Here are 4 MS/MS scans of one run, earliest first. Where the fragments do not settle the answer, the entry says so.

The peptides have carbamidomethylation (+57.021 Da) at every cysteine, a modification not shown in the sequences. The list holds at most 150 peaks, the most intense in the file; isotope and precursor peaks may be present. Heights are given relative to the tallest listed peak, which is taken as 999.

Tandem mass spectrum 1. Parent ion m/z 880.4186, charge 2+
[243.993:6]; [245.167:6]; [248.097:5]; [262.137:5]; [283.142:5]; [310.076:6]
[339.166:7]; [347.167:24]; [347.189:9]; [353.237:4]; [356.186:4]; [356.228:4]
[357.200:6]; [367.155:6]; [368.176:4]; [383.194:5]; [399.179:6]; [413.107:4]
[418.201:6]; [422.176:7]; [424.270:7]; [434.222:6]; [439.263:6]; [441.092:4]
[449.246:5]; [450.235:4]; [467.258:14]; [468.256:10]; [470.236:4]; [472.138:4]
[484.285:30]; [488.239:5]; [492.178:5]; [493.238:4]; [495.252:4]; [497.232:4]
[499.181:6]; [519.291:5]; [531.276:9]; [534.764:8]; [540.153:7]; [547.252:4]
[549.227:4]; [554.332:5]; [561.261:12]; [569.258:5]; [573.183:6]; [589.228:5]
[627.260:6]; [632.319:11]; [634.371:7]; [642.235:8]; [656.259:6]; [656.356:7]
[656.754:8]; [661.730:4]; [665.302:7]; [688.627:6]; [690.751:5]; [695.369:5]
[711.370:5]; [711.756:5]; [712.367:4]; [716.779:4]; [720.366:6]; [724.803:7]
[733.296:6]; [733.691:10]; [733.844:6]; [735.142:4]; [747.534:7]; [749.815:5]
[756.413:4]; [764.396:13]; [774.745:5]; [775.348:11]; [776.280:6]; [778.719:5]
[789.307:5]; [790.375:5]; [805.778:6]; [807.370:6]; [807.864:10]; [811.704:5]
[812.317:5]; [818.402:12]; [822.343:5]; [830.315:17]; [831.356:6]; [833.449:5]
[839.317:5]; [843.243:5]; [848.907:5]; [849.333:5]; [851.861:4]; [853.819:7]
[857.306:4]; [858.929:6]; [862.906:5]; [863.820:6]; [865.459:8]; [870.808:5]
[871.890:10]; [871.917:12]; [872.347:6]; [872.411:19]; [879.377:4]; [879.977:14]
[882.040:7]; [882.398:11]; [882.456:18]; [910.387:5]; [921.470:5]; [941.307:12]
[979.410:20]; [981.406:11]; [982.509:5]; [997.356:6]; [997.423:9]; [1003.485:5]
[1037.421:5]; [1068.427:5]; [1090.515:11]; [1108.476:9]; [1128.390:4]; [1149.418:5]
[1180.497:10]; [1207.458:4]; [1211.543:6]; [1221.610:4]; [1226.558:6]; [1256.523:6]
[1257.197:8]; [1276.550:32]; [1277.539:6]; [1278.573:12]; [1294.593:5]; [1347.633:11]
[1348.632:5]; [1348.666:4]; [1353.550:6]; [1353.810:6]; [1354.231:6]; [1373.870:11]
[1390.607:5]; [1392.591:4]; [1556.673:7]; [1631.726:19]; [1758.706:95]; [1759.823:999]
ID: KQLNPAETGEMVDGDR
Match confidence: 0.90
Chemical formula: C71H118N22O28S
Calculated monoisotopic mass: 1758.8207 Da
Error: +1.1 ppm
Peaks accounted for: 1759.82 (prec), 1276.55 (y12), 484.29 (b4), 347.17 (y3), 979.41 (y9), 1631.73 (y15), 882.46 (b8), 467.26 (b4-NH3), 764.40 (b7-NH3), 561.26 (y5), 534.76 (b10(2+)), 634.37 (b6-H2O), 921.47 (b9-H2O)

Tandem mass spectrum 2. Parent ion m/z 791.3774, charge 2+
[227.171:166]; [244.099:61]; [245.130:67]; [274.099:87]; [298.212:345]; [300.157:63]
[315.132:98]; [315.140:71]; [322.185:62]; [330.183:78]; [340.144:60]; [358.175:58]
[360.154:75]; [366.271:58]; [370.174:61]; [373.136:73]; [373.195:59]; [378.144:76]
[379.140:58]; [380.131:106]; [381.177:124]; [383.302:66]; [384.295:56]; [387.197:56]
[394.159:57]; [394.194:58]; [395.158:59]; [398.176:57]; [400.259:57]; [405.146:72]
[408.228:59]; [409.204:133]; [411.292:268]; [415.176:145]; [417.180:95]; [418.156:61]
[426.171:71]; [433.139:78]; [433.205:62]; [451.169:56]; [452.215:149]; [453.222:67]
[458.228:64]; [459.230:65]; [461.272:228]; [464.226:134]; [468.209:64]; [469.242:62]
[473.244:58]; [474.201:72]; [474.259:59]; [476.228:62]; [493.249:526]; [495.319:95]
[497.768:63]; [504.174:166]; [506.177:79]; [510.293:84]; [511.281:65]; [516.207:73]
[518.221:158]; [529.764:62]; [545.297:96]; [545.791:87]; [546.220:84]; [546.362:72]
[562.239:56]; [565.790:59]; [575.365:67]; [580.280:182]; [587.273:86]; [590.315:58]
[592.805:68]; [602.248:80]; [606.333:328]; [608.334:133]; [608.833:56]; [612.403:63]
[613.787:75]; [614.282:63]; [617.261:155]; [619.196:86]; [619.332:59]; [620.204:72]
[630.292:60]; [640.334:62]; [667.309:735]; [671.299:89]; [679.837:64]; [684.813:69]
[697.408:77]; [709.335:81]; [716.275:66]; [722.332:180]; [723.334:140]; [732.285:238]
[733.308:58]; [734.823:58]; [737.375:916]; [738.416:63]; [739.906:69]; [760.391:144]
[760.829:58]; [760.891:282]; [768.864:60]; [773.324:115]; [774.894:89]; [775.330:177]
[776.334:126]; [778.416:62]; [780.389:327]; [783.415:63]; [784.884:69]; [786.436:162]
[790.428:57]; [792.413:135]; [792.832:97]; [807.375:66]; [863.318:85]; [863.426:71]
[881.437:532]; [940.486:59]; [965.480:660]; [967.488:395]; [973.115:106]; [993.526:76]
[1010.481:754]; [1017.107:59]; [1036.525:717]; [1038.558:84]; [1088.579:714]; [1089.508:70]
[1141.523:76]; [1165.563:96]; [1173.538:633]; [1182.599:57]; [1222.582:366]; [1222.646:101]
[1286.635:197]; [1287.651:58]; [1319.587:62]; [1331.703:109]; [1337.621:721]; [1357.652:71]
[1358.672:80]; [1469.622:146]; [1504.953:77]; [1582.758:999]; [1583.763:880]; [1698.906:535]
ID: LMDGEADIMINFGR
Match confidence: 0.80
Competing matches: IMDGEADIMINFGR - 0.15
Peaks accounted for (best match): 737.38 (y6), 1337.62 (y12), 1036.53 (y9), 965.48 (y8), 493.25 (y4), 1222.58 (y11), 606.33 (y5), 732.29 (b7), 617.26 (b6), 1165.56 (y10), 417.18 (b4), 546.22 (b5), 433.14 (int MDGE), 360.15 (b3), 373.14 (int DGEA), 1089.51 (b10), 245.13 (b2), 300.16 (int ADI), 476.23 (y4-NH3), 1319.59 (y12-H2O), 473.24 (int DIMI), 734.82 (y13(2+))

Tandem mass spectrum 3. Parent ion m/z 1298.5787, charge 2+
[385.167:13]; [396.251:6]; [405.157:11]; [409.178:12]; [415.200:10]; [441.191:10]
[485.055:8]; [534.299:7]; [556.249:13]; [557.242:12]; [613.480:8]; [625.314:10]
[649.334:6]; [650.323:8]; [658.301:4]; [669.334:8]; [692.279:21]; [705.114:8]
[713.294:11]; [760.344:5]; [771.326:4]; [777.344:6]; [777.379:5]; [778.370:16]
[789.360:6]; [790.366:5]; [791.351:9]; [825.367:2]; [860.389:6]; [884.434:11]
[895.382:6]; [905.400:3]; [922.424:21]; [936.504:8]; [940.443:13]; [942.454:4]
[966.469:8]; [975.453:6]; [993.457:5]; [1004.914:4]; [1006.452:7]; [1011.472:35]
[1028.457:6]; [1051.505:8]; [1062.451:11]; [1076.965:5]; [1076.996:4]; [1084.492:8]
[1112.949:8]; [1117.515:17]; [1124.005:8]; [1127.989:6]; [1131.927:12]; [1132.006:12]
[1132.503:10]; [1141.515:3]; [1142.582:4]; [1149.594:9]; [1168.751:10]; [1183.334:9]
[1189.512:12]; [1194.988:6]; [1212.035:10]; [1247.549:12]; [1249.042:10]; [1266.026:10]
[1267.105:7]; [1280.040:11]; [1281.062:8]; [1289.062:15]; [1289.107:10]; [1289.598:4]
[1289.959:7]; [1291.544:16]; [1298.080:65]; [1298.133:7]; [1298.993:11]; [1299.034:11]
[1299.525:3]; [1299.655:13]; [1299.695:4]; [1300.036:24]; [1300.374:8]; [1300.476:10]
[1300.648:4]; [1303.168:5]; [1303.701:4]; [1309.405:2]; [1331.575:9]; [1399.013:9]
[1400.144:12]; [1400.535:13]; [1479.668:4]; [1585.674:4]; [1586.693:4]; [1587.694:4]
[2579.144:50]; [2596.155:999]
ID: FVSISDQYAPTDMGAESQIFM(ox)SR
Match confidence: 0.60
Peaks accounted for: 1011.47 (b9), 922.42 (b8-H2O), 940.44 (b8), 556.25 (y4), 1132.01 (y20(2+)), 884.43 (y7), 1132.50 (y20(2+) iso1), 669.33 (y5), 1084.49 (y9), 534.30 (b5), 760.34 (b7-NH3), 993.46 (b9-H2O), 777.38 (b7), 1585.67 (y14), 1141.52 (y10)

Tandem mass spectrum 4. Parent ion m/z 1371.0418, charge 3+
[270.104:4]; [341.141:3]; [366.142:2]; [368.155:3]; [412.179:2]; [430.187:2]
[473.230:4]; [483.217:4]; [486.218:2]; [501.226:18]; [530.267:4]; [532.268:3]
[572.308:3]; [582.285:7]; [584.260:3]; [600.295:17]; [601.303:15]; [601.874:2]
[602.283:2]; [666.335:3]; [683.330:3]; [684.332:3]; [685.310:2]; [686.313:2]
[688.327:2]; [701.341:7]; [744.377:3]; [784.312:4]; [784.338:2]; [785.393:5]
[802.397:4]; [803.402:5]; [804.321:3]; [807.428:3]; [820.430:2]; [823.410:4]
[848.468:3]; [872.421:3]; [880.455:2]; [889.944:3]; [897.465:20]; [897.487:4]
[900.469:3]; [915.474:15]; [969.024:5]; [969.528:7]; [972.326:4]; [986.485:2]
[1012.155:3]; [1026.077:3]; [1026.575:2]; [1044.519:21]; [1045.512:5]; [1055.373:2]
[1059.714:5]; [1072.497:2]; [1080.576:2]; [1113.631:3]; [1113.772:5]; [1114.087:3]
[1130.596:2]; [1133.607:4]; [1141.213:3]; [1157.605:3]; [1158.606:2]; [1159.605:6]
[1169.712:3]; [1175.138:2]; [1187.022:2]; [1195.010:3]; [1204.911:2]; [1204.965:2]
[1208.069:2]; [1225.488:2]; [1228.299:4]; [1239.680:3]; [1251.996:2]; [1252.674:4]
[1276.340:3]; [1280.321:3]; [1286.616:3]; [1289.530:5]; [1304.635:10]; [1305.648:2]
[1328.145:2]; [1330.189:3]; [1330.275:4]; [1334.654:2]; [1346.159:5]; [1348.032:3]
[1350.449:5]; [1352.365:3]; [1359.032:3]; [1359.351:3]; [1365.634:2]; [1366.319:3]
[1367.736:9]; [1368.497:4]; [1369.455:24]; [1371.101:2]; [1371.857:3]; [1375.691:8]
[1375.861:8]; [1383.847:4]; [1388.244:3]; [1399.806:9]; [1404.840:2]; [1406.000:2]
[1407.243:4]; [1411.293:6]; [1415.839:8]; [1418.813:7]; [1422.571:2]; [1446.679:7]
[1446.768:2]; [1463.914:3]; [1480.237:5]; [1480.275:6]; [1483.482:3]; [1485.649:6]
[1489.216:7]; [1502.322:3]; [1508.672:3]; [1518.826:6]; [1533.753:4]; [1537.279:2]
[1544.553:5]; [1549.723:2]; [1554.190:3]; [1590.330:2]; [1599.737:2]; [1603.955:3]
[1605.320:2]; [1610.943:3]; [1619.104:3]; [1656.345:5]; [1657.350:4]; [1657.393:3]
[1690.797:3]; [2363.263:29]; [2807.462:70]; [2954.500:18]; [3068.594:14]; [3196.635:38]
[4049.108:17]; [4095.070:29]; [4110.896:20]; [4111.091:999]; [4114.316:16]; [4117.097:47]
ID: GTEAAAVTTIEIM(ox)PM(ox)SLPDTIMLNRPFLLFILEDSTK
Match confidence: 0.50
Competing matches: GTEAAAVTTIEIM(ox)PMSLPDTIM(ox)LNRPFLLFILEDSTK - 0.05
Peaks accounted for (best match): 4111.09 (prec), 2807.46 (y24), 3196.64 (y27), 2363.26 (y20), 1044.52 (b11), 897.47 (b10-H2O), 501.23 (b6), 2954.50 (y25), 600.30 (b7), 915.47 (b10), 1304.64 (b13), 701.34 (b8), 969.53 (y16(2+) iso1), 582.29 (b7-H2O), 969.02 (y16(2+)), 473.23 (a6), 270.10 (b3-H2O), 802.40 (b9), 483.22 (b6-H2O), 1133.61 (y19(2+)), 1157.61 (b12), 341.14 (b4-H2O), 1286.62 (b13-H2O), 683.33 (b8-H2O), 1158.61 (b12 iso1), 430.19 (b5), 412.18 (b5-H2O), 1305.65 (b13 iso1)

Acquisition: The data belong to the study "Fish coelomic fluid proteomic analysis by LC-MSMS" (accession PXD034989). Proteins were subjected to digestion with trypsin. Instrument used: timsTOF Pro.